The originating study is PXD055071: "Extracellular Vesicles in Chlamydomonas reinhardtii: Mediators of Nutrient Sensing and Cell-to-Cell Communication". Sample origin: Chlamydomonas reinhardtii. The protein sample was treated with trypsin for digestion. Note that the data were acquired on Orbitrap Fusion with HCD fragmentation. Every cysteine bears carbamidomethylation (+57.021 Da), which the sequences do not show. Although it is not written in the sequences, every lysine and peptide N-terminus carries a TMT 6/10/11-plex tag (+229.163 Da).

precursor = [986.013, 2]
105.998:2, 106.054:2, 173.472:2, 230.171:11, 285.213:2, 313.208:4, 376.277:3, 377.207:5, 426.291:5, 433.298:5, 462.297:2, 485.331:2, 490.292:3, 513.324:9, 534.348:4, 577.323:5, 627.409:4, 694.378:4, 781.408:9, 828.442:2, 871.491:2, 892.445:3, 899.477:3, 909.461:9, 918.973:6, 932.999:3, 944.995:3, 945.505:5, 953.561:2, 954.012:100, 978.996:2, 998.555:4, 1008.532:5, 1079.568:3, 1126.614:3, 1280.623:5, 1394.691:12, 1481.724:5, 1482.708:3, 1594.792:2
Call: M(+15.99)LSPW(+31.99)AVQSCTGK
Probability correct: 90%
PTMs: oxidation on M1 and dioxidation on W5 | Formula: C79[13C]8H141N19[15N]2O26S2 | Theoretical neutral mass: 1970.0007 Da | Share of listed intensity explained: 83% | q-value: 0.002 | Protein's organism: Chlamydomonas reinhardtii | Neutral mass: 1970.011 Da | Order not fixed by the main ion series: P4-W5
Fragment assignments:
230.171 → cleaved tag
376.277 → y(1)
377.207 → b(1)
426.291 → b(2)-CH4SO
433.298 → y(2)
462.297 → a(2)
490.292 → b(2)
513.324 → b(3)-CH4SO
534.348 → y(3)
577.323 → b(3)
694.378 → y(4)
781.408 → y(5)
828.442 → b(5)-CH4SO
892.445 → b(5)
899.477 → b(6)-CH4SO
909.461 → y(6)
954.012 → precursor-CH4SO²⁺
998.555 → b(7)-CH4SO
1008.532 → y(7)
1079.568 → y(8)
1126.614 → b(8)-CH4SO
1280.623 → y(9)-NH3
1394.691 → y(10)
1481.724 → y(11)
1594.792 → y(12)